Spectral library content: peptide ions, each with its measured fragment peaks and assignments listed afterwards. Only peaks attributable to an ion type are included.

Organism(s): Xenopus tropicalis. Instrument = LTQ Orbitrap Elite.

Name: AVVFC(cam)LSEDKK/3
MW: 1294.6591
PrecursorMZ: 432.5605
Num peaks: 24
120.08 70 imm. F
129.10 22 y1-H2O
130.09 6 y1-NH3
133.04 13 imm. C(cam)
143.12 100 a2
147.11 10 y1
171.11 29 b2
219.15 38 int VF-CO
244.13 8 int DK
246.13 11 int C(cam)L-CO
247.14 10 int VF
274.12 3 int C(cam)L
275.21 24 y2
308.10 17 int FC(cam)
390.23 9 y3
407.17 12 int VFC(cam)
513.75 7 y8^2+
519.27 6 y4
606.31 31 y5
719.39 30 y6
861.41 3 y7-H2O
862.39 3 y7-NH3
879.42 32 y7
1026.49 17 y8
Reliability: 0.99

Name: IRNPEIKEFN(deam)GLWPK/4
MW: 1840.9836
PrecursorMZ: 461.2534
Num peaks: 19
129.10 77 y1-H2O
130.09 16 y1-NH3
147.11 31 y1
159.09 62 imm. W
226.15 20 y2-H2O
244.16 100 y2
253.17 24 b2-NH3
270.19 19 b2
356.24 11 a3
384.23 79 b3
413.22 9 y3-NH3
430.25 38 y3
600.35 23 y5
610.33 33 b5
695.43 10 a6
715.37 11 y6
723.41 32 b6
862.44 9 y7
991.49 11 y8
Reliability: 0.99

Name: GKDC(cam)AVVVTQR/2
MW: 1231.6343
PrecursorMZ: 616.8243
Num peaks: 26
169.10 9 b2-NH3
175.12 21 y1
186.12 54 b2
276.06 9 int DC(cam)
283.14 16 b3-H2O
286.15 5 y2-NH3
301.15 23 b3
303.18 6 y2
331.14 5 int C(cam)AV
347.10 18 int DC(cam)A
387.20 6 y3-NH3
404.22 27 y3
446.17 9 int DC(cam)AV
461.18 8 b4
503.29 41 y4
504.22 4 a5
532.22 10 b5
588.31 6 y10^2+
602.36 77 y5
603.28 6 a6
631.28 12 b6
701.43 60 y6
730.35 8 b7
772.46 52 y7
932.49 61 y8
1047.52 100 y9
Reliability: 0.99

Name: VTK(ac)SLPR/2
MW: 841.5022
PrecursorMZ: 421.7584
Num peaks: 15
70.07 10 imm. P
72.08 100 imm. V
86.10 14 imm. L/I
143.12 45 imm. K(ac)
173.13 35 a2
175.12 5 y1
183.11 4 b2-H2O
201.12 11 b2
255.14 19 y2-NH3
272.17 16 y2
363.22 14 y6-H2O^2+
385.26 4 y3
472.29 80 y4
725.42 3 y6-H2O
743.44 16 y6
Reliability: 0.99

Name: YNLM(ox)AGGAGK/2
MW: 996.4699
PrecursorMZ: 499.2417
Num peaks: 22
84.08 11 imm. K-NH3
86.10 21 imm. L/I
129.10 17 y1-H2O
130.09 6 y1-NH3
136.08 100 imm. Y
147.11 13 y1
186.12 12 y2-H2O
204.13 29 y2
250.12 5 a2
257.12 5 int AGGA
261.09 9 b2-NH3
275.17 14 y3
278.11 25 b2
332.19 10 y4
389.21 45 y5
391.20 6 b3
460.25 78 y6
543.29 15 y7-CH4SO
607.29 11 y7
656.37 14 y8-CH4SO
720.37 12 y8
770.40 6 y9-CH4SO
Reliability: 0.99